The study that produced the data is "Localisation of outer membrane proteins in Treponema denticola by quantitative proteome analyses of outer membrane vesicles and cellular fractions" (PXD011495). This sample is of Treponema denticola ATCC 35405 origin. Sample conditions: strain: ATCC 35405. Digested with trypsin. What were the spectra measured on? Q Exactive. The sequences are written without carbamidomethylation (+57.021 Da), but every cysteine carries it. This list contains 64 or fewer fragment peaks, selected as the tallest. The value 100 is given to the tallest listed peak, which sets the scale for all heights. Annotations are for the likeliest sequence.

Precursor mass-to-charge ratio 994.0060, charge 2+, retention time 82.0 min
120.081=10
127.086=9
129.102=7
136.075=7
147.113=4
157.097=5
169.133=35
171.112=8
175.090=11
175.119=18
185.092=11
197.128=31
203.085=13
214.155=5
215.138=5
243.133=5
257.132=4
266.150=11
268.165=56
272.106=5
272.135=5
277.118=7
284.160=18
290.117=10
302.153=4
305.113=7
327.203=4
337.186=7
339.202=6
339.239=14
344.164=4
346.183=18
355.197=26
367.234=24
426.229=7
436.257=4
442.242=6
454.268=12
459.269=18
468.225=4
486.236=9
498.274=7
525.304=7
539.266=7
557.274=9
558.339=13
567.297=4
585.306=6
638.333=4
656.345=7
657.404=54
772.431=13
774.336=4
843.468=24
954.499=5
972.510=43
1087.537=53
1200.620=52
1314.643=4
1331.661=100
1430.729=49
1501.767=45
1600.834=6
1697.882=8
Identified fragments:
  175.119 y1 +R
  346.183 y3 +GN
  459.269 y4 +L
  558.339 y5 +V
  657.404 y6 +V
  772.431 y7 +D
  843.468 y8 +A
  972.510 y9 +E
  1087.537 y10 +D
  1200.620 y11 +I
  1331.661 y12 +M
  1430.729 y13 +V
  1501.767 y14 +A
  1600.834 y15 +V
  1697.882 y16 +P
  203.085 b2 +AM
  290.117 b3 +S
  486.236 b5 +PV
  557.274 b6 +A
  656.345 b7 +V
  272.135 y2-NH3
  442.242 y4-NH3
  954.499 y9-H2O
  1314.643 y12-NH3
  272.106 b3-H2O
  468.225 b5-H2O
  539.266 b6-H2O
  638.333 b7-H2O
  175.090 a2
  157.097 internal-SP-CO
  169.133 internal-PV-CO
  171.112 internal-VA
  185.092 internal-SP
  197.128 internal-PV
  266.150 internal-SPV-H2O
  268.165 internal-PVA
  284.160 internal-SPV
  302.153 internal-AVM
  355.197 internal-SPVA
  367.234 internal-PVAV
  498.274 internal-PVAVM
Top hit: AMSPVAVMIDEADVVLGNR
Confidence in the match: confident, 99%
Modified residues: none
Formula: C84H143N23O28S2
Theoretical neutral mass: 1985.9914 Da
Explained intensity: 85%
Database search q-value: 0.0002
Organism: Treponema denticola